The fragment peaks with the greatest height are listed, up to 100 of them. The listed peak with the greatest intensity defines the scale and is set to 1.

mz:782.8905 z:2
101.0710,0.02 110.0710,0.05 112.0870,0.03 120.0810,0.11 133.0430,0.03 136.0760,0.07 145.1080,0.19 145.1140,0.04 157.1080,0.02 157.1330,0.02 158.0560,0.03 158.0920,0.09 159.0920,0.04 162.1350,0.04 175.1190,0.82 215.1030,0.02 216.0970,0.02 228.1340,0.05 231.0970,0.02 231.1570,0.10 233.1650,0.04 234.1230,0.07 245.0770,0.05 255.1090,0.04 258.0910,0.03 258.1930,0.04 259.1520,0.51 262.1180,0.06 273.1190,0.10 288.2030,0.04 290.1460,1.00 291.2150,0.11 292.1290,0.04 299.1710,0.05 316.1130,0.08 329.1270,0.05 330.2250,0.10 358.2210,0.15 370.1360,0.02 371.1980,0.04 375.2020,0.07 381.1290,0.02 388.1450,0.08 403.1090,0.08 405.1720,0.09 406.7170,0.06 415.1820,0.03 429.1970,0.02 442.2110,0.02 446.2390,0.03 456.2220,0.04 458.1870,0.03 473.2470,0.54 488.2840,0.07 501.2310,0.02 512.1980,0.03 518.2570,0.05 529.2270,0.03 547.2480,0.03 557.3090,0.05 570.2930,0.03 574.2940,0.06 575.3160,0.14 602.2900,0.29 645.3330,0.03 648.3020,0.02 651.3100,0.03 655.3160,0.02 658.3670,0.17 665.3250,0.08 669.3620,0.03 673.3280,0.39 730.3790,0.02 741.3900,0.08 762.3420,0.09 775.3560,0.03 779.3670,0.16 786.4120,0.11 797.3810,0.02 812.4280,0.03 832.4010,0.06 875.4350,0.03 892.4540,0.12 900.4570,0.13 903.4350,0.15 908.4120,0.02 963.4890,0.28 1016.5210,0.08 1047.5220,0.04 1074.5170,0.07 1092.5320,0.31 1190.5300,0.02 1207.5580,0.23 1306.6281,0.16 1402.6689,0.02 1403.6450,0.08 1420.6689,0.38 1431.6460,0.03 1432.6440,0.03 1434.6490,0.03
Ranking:
#1 (+144.10)-NVDEAINFIN(+0.98)DR, probability 99%
Elemental formula: C64[13C]3H105N18[15N]O24; Calculated monoisotopic mass: 1563.7651 Da; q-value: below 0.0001; Residues the ladder does not order: none
Matched peaks: y2 at 290.15, y1 at 175.12, b3 at 473.25, b1 at 259.15, b5 at 673.33, y9 at 1092.53, b4 at 602.29, y8 at 963.49, y10 at 1207.56, tag ion at 145.11, y11 at 1306.63, y6 at 779.37, b2 at 358.22, b7 at 900.46, y7 at 892.45, F immonium at 120.08, b6 at 786.41, y2-NH3 at 273.12, a1 at 231.16, a2 at 330.23, y6-NH3 at 762.34, y1-NH3 at 158.09, y3 at 405.17, y5 at 665.33, internal DEA at 316.11, y3-NH3 at 388.15, y9-H2O at 1074.52, internal INF at 375.20, internal NF-CO at 234.12, internal INFI at 488.28, a4 at 574.29, internal NF at 262.12, internal AIN at 299.17, internal DE at 245.08, y4 at 518.26, internal IN at 228.13, b8 at 1047.52, b3-NH3 at 456.22, R-NH3 immonium at 112.09, a5 at 645.33, internal VDEA at 415.18, internal AINF at 446.24, internal DEAI at 429.20, y1-H2O at 157.11, y5-NH3 at 648.30, y4-NH3 at 501.23, internal VD at 215.10, b5-H2O at 655.32, y10-NH3 at 1190.53

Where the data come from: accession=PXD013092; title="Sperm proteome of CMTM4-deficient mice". Species sampled: Mus musculus. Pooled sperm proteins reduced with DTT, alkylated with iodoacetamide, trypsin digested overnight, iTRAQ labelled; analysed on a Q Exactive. Recorded for this sample: material: sperm; itraq mix: Cmtm4 knockout and wild type. Digestion: trypsin. Instrument used: Q Exactive.